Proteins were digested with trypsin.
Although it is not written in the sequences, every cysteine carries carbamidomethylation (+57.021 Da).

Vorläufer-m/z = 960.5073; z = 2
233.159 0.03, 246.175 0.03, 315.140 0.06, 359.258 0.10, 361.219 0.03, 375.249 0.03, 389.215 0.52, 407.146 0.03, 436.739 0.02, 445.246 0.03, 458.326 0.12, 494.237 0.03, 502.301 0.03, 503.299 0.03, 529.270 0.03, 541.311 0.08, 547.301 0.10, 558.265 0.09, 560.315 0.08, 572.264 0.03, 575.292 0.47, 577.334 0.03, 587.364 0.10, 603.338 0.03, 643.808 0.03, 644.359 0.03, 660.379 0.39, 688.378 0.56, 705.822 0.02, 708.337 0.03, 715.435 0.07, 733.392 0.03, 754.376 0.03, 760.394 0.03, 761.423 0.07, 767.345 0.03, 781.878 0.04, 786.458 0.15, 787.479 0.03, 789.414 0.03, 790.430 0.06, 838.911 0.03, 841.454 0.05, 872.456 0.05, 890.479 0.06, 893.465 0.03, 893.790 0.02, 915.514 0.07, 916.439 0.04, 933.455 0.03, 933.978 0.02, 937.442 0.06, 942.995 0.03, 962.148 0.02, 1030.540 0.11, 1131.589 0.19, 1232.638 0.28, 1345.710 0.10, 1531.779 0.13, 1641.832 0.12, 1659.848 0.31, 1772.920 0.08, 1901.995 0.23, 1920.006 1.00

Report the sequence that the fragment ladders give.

For precursor m/z 960.5073 and charge 2+: neutral mass 1919.000 Da.

y ladder as read from the C-terminus, with water plus a proton (19.018) as the base:
y2 246.175: +227.157 = a gap (could be A + R, or K + V, in either order)
y3 359.258: +113.083 = L/I
y4 458.326: +99.068 = V
y5 587.364: +129.038 = E
y6 715.435: +128.071 = Q
y7 786.458: +71.023 = A
y8 915.514: +129.056 = E
y9 1030.540: +115.026 = D
y10 1131.589: +101.049 = T
y11 1232.638: +101.049 = T
y12 1345.710: +113.072 = L/I
y13 1531.779: +186.069 = W
y14 1659.848: +128.069 = Q
y15 1772.920: +113.072 = L/I
Gap between the last y ion and the whole peptide (MH+): 147.09 = F

Start at 1.007 (a proton) and follow the b series from the N-terminus:
b 389.215: +388.208 = an unread stretch
b 575.292: +186.077 = W
b 688.378: +113.086 = L/I
b 789.414: +101.036 = T
b 890.479: +101.065 = T

Combined: FLQWLTTDEAQEVL[227.157]. These steps give only the mass of each gap. L stands for leucine or isoleucine, which have the same mass.

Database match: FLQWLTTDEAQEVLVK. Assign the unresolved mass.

227.157 Da is VK, whose residues add up to 227.163.
Calculated mass 1919.004 Da; observed 1919.000 Da.

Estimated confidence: high
Ion assignments: y2 +VK (246.175) | y3 +L (359.258) | y4 +V (458.326) | y5 +E (587.364) | y6 +Q (715.435) | y7 +A (786.458) | y8 +E (915.514) | y9 +D (1030.540) | y10 +T (1131.589) | y11 +T (1232.638) | y12 +L (1345.710) | y13 +W (1531.779) | y14 +Q (1659.848) | y15 +L (1772.920) | b3 +FLQ (389.215) | b4 +W (575.292) | b5 +L (688.378) | b6 +T (789.414) | b7 +T (890.479) | y14-H2O (1641.832) | b4-NH3 (558.265) | b7-H2O (872.456) | a2 (233.159) | a3 (361.219) | a4 (547.301) | a5 (660.379) | a6 (761.423) | parent (1920.006) | internal QW (315.140) | internal QWLT (529.270) | internal LQWL (541.311)